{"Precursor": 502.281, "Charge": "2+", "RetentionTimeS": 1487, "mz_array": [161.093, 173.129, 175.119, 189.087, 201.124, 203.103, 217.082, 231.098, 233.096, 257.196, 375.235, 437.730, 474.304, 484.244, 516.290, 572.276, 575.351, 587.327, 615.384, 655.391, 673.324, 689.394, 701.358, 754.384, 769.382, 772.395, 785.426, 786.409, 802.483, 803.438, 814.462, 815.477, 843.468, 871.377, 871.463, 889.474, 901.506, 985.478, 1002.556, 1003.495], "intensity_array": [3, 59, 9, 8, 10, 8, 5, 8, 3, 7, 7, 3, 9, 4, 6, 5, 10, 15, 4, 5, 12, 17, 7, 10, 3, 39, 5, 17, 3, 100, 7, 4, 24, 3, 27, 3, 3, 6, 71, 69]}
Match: TVNNTVTVR - 99%
Modifications: none
Molecular formula: C41H74N14O15
Intensity explained: 39%
Bond coverage: 6 of 8
Observed mass: 1002.547 Da
Order not shown by the fragments: T1-V2, T7-V8
Fragment assignments: {"y1 +R": 175.119, "y3 +TV": 375.235, "y4 +V": 474.304, "y5 +T": 575.351, "y6 +N": 689.394, "y7 +N": 803.438, "b2 +TV": 201.124, "y7-H2O": 785.426, "y7-NH3": 786.409, "a2": 173.129}

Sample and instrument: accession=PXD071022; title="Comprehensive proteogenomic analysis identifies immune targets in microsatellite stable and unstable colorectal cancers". The sample material stems from Homo sapiens. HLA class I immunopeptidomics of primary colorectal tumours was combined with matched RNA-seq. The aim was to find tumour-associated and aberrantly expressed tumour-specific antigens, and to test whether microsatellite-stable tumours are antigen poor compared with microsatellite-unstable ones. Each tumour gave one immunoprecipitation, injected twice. Conditions of this sample: material: primary tumor tissue (colon); clinical group: colorectal adenocarcinoma; extract: HLA class I peptides (W6/32 immunoprecipitation). There was no protease digestion in this experiment. MS/MS acquired on Orbitrap Ascend.